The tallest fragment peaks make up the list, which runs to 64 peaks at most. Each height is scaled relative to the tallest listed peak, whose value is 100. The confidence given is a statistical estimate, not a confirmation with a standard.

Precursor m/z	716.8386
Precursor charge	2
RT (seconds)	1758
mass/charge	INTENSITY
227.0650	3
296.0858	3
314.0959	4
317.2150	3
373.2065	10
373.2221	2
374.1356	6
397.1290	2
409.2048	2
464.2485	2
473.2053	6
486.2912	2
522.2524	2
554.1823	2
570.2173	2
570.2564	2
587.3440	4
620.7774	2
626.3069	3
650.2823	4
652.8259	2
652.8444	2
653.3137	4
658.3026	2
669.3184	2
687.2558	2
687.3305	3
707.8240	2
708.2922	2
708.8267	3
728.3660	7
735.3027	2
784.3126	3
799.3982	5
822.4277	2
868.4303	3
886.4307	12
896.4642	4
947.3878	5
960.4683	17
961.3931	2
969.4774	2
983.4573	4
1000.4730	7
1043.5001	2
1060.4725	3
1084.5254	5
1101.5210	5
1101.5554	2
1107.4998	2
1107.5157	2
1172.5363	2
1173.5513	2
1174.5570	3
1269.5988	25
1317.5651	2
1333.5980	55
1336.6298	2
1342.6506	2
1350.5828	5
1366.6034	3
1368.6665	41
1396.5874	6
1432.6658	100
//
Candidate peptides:
1. VPEM(ox)PEM(ox)TLPEK - 99%
Precursor error: +0.1 ppm
Explained intensity: 58%
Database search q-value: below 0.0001
Neutral mass: 1431.663 Da
What each peak is: y3+ at 373.2065 | int. PEM(ox) at 374.1356 | b4-CH4SO+ at 409.2048 | b4+ at 473.2053 | y4+ at 486.2912 | b5+ at 570.2564 | y5+ at 587.3440 | y11-H2O++ at 658.3026 | precursor-H2O++ at 707.8240 | y8-CH4SO+ at 896.4642 | b8+ at 947.3878 | y8+ at 960.4683 | y9-CH4SO+ at 1043.5001 | b9+ at 1060.4725 | y9+ at 1107.4998 | y11-CH4SO+ at 1269.5988 | y11+ at 1333.5980 | precursor+ at 1432.6658

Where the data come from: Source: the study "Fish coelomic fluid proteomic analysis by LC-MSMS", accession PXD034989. The digestion used trypsin. Tandem mass spectra were obtained on timsTOF Pro.